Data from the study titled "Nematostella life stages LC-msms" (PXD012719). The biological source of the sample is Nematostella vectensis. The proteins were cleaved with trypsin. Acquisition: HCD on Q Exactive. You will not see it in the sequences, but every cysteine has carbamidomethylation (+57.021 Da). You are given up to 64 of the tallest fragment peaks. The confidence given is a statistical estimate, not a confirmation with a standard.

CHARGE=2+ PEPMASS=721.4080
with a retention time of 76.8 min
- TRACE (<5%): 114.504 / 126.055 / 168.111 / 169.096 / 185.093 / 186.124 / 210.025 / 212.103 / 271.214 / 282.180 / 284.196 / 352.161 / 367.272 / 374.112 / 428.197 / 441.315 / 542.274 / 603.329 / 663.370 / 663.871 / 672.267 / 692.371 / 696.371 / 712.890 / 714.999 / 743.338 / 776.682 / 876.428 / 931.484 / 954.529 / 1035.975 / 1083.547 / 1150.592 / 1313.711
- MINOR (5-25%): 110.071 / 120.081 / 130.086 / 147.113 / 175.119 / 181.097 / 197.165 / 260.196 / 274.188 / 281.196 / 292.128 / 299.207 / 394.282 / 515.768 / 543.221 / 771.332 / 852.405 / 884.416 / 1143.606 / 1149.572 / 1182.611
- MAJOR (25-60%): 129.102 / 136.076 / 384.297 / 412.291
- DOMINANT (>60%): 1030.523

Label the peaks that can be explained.
147.11 (y1+ +K), 260.20 (y2+ +I), 603.33 (y5+ +DEV), 1030.52 (y9+), 515.77 (y9++), 1143.61 (y10+ +I), 1313.71 (y12+ +GL), 186.12 (b2+ +KG), 299.21 (b3+ +L), 412.29 (b4+ +I), 1083.55 (b10+), 542.27 (b10++), 1182.61 (b11+ +V), 129.10 (y1-H2O+), 130.09 (y1-NH3+), 168.11 (b2-H2O+), 169.10 (b2-NH3+), 281.20 (b3-H2O+), 282.18 (b3-NH3+), 394.28 (b4-H2O+), 271.21 (a3+), 384.30 (a4+), 712.89 (prec-NH3++), 284.20 (GLI internal), 428.20 (PAMQ internal), 543.22 (PAMQD internal), 672.27 (PAMQDE internal)

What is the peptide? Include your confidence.
1. KGLIPAMQDEVIK: 0.99

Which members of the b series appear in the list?
b2, b3, b4, b10 and b11.

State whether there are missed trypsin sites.
1 skipped, after K1.